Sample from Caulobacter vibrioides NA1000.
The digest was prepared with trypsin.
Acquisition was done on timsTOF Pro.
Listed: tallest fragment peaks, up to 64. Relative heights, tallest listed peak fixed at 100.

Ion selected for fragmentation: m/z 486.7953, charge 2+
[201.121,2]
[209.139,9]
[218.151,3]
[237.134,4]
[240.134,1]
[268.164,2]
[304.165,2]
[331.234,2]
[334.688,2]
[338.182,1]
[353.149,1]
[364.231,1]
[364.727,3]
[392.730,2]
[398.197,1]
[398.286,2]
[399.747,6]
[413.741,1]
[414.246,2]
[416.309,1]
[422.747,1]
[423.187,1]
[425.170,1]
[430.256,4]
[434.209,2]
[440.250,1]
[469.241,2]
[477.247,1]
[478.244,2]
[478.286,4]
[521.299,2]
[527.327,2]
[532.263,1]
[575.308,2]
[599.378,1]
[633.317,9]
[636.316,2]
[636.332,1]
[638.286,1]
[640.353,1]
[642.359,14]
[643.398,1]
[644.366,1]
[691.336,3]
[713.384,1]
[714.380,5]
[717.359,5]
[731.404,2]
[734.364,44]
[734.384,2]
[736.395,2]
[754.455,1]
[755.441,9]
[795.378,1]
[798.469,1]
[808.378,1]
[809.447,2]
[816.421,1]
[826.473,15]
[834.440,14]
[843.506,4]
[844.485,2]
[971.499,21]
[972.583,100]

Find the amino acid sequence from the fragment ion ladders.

A precursor at m/z 486.7953 with charge 2+ means a neutral mass of 971.576 Da.

The y series goes from the C-terminus, and its starting value is water plus a proton (19.018):
y2 218.151: +199.133 = tentatively A + K, order unknown
y3 331.234: +113.083 = L/I
y5 575.308: +244.074 = tentatively D + E, or M(+15.99) + P, order unknown
y6 731.404: +156.096 = R
The gap from the last y ion to the whole peptide (MH+) is 241.18, which corresponds to tentatively K + L/I, order unknown

The b ladder begins at 1.007 (a proton) and is read from the N-terminus:
b(n) 398.286: +397.279 = a gap, not read here
b(n) 527.327: +129.041 = E
b(n) 642.359: +115.032 = D
b(n) 755.441: +113.082 = L/I
b(n) 826.473: +71.032 = A
From the final b ion to the whole peptide (MH+ minus water): 128.10 = K

So far the sequence reads <241.18>REDLAK, with masses in place of the unread parts. I and L are not distinguished.

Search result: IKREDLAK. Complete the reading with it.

The gap of 241.18 is IK, calculated 241.179.
Peptide mass: 971.576 Da (calculated).

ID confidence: almost certain, 99%
Peak identities: {"y2-17": 201.121, "y2": 218.151, "y3": 331.234, "b3": 398.286, "b7^2+": 413.741, "int(KRE)": 414.246, "y7^2+": 430.256, "parent-17^2+": 478.286, "b4": 527.327, "y5": 575.308, "b5": 642.359, "y6-18": 713.384, "y6-17": 714.380, "y6": 731.404, "b6": 755.441, "b7-17": 809.447, "b7": 826.473, "parent": 972.583}